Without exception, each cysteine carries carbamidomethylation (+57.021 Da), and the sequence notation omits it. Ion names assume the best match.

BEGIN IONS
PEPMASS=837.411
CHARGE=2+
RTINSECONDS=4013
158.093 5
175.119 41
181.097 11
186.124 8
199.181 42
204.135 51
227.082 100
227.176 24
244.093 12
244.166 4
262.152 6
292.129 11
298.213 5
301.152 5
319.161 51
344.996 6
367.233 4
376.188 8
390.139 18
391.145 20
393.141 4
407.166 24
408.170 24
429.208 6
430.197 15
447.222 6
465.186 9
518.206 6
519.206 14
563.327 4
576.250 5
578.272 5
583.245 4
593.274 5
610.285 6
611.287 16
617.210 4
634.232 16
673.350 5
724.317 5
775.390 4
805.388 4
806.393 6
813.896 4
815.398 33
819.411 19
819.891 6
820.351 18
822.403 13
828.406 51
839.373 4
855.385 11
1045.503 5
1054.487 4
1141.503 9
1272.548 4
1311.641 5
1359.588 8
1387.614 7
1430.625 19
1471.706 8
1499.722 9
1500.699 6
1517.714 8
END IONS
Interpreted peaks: y1-NH3 at 158.093 | y1 at 175.119 | a2 at 199.181 | b2 at 227.176 | y2 at 262.152 | b3 at 298.213 | b4-H2O at 367.233 | y6-H2O at 673.350 | y13++ at 724.317 | precursor-H2O++ at 828.406 | b8 at 855.385 | y9-NH3 at 1054.487 | y10-NH3 at 1141.503 | y11-NH3 at 1272.548 | b12 at 1311.641 | y12-NH3 at 1359.588 | y13-NH3 at 1430.625 | a14 at 1471.706 | b14 at 1499.722
Rank 1: LIASMSTEQLSQTSR with a sodium ion in place of a proton (+21.982 Da); the site is not settled (prob. 25%)
Observed mass: 1672.807 Da

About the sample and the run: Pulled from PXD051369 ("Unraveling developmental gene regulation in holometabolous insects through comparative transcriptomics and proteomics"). Organism(s): Bombyx mori. Sample conditions: material: whole animal; time: egg, freshly laid (white); stage: egg. Digest: trypsin. Instrument: Orbitrap Exploris 480 (fragmentation by HCD).